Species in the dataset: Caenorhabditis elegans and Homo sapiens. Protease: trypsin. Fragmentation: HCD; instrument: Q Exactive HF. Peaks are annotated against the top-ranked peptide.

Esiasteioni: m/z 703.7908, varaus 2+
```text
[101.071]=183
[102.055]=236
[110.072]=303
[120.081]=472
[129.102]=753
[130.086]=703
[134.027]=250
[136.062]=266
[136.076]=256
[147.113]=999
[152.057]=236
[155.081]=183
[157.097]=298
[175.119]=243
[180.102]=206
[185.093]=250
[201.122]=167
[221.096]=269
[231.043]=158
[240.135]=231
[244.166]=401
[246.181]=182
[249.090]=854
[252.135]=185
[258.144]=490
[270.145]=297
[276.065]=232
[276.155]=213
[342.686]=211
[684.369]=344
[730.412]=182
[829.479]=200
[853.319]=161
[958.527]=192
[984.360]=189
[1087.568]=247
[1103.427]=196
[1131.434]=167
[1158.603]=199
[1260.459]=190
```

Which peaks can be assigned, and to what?
Imm-E 102.06 | Imm-F 120.08 | y1-H2O 129.10 | y1-NH3 130.09 | Imm-Y 136.08 | y1 147.11 | y2-H2O 258.14 | b2 276.07 | y2 276.16 | b6 853.32 | b7 984.36 | a8 1103.43 | b8 1131.43 | b9 1260.46

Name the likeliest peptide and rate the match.
- C[+57.0215]N[+0.9840]YEREMFEK | 99%

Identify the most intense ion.
m/z 147.113 is due to y1, that is, the last residue (K), charge 1+.

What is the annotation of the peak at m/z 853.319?
What appears at m/z 853.319 is b6, namely the first 6 residues (CNYERE), charge 1+.